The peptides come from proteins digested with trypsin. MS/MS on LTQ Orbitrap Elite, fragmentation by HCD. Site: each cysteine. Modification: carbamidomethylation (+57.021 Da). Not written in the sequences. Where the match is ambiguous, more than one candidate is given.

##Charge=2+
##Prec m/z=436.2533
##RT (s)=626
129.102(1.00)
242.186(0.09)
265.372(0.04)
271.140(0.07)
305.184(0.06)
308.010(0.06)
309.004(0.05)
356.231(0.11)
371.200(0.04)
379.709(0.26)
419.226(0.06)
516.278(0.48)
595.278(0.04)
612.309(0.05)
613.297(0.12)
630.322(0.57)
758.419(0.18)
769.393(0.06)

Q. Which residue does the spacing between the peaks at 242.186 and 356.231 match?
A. Spacing 114.045 -> asparagine (N), residue mass 114.043.

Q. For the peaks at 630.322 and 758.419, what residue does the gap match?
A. Between the peaks lies a gap of 128.097, matching lysine (K), for which the residue mass is 128.095.

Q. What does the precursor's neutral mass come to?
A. Result 870.492 Da; calc: (m/z − 1.00728) × 2.

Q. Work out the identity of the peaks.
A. 305.184 (y3); 419.226 (y4); 516.278 (y5); 630.322 (y6); 758.419 (y7); 379.709 (y7²⁺); 242.186 (b2); 356.231 (b3); 129.102 (y1-H2O); 612.309 (y6-H2O); 613.297 (y6-NH3); 371.200 (y7-NH3²⁺)

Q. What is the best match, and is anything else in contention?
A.
- IKNPNTGK (almost certain)

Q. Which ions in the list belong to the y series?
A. y3, y4, y5, y6 and y7.

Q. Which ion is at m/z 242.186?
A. That peak, m/z 242.186, is b2: the first 2 residues (IK), charge 1+.